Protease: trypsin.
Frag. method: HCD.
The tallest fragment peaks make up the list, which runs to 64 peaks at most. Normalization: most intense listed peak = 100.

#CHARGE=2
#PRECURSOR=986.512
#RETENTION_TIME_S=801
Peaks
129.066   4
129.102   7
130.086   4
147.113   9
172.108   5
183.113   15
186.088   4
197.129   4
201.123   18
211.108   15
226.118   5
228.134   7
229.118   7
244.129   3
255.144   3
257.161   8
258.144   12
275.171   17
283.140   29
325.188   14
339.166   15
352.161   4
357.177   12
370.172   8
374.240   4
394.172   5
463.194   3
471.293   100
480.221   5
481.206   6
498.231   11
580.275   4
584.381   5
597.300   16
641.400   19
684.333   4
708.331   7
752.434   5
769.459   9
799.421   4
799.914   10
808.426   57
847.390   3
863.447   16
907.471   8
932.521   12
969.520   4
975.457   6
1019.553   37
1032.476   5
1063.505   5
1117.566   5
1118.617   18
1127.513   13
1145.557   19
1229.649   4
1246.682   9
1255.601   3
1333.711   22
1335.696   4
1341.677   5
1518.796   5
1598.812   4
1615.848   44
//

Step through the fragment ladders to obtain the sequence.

The precursor appears at m/z 986.512 with charge 2+; its neutral mass is 1971.009 Da.

y series, reading in from the C-terminus, initial value water plus a proton (19.018):
y1 147.113: +128.095 = K
y2 275.171: +128.058 = Q
y3 374.240: +99.069 = V
y4 471.293: +97.053 = P
y5 584.381: +113.088 = L/I
y6 641.400: +57.019 = G
y7 769.459: +128.059 = Q
y8 932.521: +163.062 = Y
y9 1019.553: +87.032 = S
y10 1118.617: +99.064 = V
y11 1246.682: +128.065 = Q
y12 1333.711: +87.029 = S
y14 1518.796: +185.085 = a gap that fits A + N, or G + Q (order open)
y15 1615.848: +97.052 = P
Gap from the last y ion to MH+: 356.17 = a gap, left open

The b series is read from the N-terminus and starts from a proton (1.007):
b2 229.118: +228.111 = a gap that fits D + L/I, or E + V, or M + P (order open)
b3 357.177: +128.059 = Q

Reading, N- to C-terminus: [228.111 Da]QP[185.085 Da]SQVSYQGLPVQK (unresolved stretches are given as masses). L stands for leucine or isoleucine, which have the same mass.

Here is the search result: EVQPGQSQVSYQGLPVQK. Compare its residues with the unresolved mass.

228.111 Da is EV, whose residues add up to 228.111.
185.085 Da is GQ, whose residues add up to 185.080.
Its calculated mass is 1971.006 Da, and the precursor gives 1971.009.

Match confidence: secure, 99%
Ion assignments: y1-18 (129.102), y1-17 (130.086), y1 (147.113), int GQ (186.088), int PV (197.129), a2 (201.123), b2-18 (211.108), int QP (226.118), int VQ (228.134), b2 (229.118), y2-18 (257.161), y2-17 (258.144), y2 (275.171), int QPG (283.140), int VQP (325.188), b3-18 (339.166), b3 (357.177), int PGQS (370.172), y3 (374.240), y4 (471.293), int PGQSQ (498.231), y5 (584.381), int PGQSQV (597.300), y6 (641.400), b7-18 (708.331), y7-17 (752.434), y7 (769.459), y15-18(2+) (799.421), y15-17(2+) (799.914), y15(2+) (808.426), y16-18(2+) (863.447), y8 (932.521), y9 (1019.553), y10 (1118.617), y11-17 (1229.649), y11 (1246.682), y12 (1333.711), y14 (1518.796), y15 (1615.848)